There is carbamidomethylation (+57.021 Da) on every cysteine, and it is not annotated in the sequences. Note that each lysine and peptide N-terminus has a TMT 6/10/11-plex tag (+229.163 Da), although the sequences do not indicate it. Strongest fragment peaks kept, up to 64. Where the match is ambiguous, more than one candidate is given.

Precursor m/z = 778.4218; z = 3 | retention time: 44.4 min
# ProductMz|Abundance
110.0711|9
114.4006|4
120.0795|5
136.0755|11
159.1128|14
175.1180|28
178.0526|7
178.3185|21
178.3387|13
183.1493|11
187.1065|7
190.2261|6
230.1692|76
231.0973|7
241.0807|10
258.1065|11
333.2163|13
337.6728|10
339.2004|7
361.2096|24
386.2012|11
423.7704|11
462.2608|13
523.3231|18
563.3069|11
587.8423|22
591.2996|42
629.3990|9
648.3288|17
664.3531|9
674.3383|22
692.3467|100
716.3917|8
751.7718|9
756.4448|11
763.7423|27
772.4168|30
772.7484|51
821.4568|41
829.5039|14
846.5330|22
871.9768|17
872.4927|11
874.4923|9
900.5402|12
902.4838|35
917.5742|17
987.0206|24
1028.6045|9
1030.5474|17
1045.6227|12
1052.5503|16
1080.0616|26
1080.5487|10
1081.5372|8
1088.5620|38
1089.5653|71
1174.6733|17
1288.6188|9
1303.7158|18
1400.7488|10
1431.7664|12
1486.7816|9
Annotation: y1 = 175.1180, y5 = 846.5330, y5++ = 423.7704, y6 = 917.5742, y7 = 1045.6227, y7++ = 523.3231, y8 = 1174.6733, y8++ = 587.8423, y9 = 1303.7158, y10 = 1431.7664, y10++ = 716.3917, y12++ = 821.4568, y13++ = 871.9768, y15++ = 987.0206, b1 = 361.2096, b2 = 462.2608, b3 = 591.2996, b4 = 692.3467, b6 = 902.4838, b7 = 1030.5474, b9 = 1288.6188, b15++ = 1080.0616, y3-NH3 = 629.3990, y5-NH3 = 829.5039, y6-NH3 = 900.5402, y7-NH3 = 1028.6045, b4-H2O = 674.3383, a1 = 333.2163, a3 = 563.3069, a4 = 664.3531, a6 = 874.4923, prec-H2O+++ = 772.4168, prec-NH3+++ = 772.7484, int TE = 231.0973, int QE = 258.1065, int PIQ = 339.2004, whole tag = 230.1692
Suggested sequence: MTETPIQEEQASIKNR (0.99)
Bond coverage: 11 of 15; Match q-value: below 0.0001; Protein: Ran-binding protein 10 (RANBP10, Q6VN20); Position in protein: 280-295; Taxon: Homo sapiens; Observed mass: 2332.244 Da; Residues whose order the peaks leave open: P5-I6, S12-N15

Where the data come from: The sample analysed here came from Homo sapiens. Conditions of this sample: material: cultured cells. Protein digestion was performed with trypsin. For these measurements the instrument was Orbitrap Fusion Lumos and fragmentation was done by HCD.